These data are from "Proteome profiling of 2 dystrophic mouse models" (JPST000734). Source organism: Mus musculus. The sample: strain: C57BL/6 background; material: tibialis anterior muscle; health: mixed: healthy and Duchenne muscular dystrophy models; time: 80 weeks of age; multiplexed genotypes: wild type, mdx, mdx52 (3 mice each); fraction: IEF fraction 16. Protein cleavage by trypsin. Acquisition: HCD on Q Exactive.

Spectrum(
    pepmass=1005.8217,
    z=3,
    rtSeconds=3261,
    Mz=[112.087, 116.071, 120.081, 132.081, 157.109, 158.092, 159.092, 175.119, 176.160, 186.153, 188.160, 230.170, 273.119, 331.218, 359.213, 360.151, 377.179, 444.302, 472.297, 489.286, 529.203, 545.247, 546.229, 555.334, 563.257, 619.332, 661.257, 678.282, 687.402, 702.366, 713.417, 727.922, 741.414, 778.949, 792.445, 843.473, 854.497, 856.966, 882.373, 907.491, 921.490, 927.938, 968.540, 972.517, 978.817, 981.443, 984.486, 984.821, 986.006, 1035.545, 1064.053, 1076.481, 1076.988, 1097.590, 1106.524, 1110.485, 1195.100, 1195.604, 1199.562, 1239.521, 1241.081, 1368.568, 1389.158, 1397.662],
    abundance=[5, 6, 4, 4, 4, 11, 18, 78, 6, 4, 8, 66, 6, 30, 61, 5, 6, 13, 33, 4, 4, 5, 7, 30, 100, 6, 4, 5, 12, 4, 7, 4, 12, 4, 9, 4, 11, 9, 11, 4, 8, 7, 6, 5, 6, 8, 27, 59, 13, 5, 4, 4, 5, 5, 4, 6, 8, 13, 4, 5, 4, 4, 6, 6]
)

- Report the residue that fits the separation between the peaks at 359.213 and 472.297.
  Gap: 113.084 | Match: leucine or isoleucine (L/I) | Residue mass: 113.084

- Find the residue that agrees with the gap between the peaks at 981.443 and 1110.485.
  The separation is 129.042, consistent with glutamate (E) at residue mass 129.043.

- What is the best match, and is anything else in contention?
  (tmt)-ELM(ox)WLNEK(tmt)EEEEVGFDWSDR
Chance of being right: 99%

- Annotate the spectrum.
  y1 175.119, y3 377.179, y4 563.257, y5 678.282, y7 882.373, y8 981.443, y9 1110.485, y10 1239.521, y11 1368.568, y13++ 927.938, b1 359.213, b2 472.297, b3 619.332, y1-H2O 157.109, y1-NH3 158.092, y2-NH3 273.119, y3-NH3 360.151, y4-H2O 545.247, y4-NH3 546.229, y5-NH3 661.257, b3-CH4SO 555.334, b4-CH4SO 741.414, b5-CH4SO 854.497, b6-CH4SO 968.540, b7-CH4SO 1097.590, a1 331.218, a2 444.302, p-CH4SO+++ 984.486, immonium R-NH3 112.087, immonium F 120.081, immonium W 159.092, intact tag 230.170, p-CH4SO+++ isotope 984.821

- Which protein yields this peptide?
  Plectin (Plec, Q9QXS1), residues 773 to 792.

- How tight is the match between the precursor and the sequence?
  Error +2.0 ppm vs. calculated m/z 1005.8197.

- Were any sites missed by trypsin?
  1 skipped, after K8.

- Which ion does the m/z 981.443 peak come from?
  The signal at m/z 981.443 is annotated y8: the last 8 residues (VGFDWSDR), charge 1+.